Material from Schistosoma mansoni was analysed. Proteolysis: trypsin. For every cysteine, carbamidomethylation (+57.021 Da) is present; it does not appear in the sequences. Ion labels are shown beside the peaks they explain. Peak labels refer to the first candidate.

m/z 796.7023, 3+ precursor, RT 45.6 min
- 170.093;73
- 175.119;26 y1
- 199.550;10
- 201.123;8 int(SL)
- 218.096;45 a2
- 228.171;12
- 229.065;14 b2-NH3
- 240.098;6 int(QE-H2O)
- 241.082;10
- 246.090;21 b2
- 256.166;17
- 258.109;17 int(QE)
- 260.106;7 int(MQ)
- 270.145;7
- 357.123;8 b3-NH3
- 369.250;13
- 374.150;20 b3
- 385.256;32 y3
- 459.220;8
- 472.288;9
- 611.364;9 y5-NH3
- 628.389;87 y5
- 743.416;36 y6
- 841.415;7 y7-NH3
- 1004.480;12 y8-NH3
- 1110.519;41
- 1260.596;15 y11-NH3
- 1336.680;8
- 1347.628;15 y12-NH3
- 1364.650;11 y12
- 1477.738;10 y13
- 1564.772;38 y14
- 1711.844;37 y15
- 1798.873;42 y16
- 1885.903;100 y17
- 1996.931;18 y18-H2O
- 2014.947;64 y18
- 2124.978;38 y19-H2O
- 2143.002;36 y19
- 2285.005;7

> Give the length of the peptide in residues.
Its length is 21 residues.

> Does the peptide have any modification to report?
None to report.

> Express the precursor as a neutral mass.
Multiplying (m/z − 1.00728) by 3 gives a neutral mass of 2387.085 Da.

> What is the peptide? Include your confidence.
1. NMQESSFSLSGAQYDDSRPIR (prob. 0.99)